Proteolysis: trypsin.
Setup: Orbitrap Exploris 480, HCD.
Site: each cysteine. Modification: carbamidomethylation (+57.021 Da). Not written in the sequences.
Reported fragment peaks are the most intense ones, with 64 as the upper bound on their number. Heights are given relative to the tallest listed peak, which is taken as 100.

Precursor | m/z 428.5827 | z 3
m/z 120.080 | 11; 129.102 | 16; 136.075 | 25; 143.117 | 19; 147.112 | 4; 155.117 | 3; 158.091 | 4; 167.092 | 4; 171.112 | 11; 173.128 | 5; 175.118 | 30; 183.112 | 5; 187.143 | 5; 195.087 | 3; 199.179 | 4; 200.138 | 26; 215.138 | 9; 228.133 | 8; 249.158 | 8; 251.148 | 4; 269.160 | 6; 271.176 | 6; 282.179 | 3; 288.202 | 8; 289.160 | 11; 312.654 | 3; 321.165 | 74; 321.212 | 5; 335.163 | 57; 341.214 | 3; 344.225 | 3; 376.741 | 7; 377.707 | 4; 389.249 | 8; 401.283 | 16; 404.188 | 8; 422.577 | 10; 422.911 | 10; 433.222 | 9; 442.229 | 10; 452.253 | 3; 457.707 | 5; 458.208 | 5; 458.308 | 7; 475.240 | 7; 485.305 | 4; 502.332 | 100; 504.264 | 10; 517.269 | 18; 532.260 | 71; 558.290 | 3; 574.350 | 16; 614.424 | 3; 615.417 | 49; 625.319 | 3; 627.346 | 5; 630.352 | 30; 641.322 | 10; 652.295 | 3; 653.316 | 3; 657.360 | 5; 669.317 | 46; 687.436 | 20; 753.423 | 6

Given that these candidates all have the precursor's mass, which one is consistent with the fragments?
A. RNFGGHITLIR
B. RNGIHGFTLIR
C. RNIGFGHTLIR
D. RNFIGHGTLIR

A = RNFGGHITLIR. Matched b and y ions by option: 11 for A, 5 for B, 5 for C and 6 for D.

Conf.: very high, 99%
Peak assignments: 502.332 y4, 532.260 b5, 335.163 b6^2+, 615.417 y5, 669.317 b6, 175.118 y1, 401.283 y3, 120.080 F immonium, 504.264 a5, 641.322 a6, 442.229 b8^2+, 422.911 parent-H2O^3+ iso1, 422.577 parent-H2O^3+, 433.222 b8-H2O^2+, 215.138 internal-IT, 288.202 y2, 376.741 y6^2+, 475.240 b4, 271.176 y2-NH3, 458.208 b4-NH3, 187.143 internal-IT-CO, 485.305 y4-NH3, 158.091 y1-NH3, 251.148 internal-HI, 167.092 internal-GH-CO, 652.295 b6-NH3, 195.087 internal-GH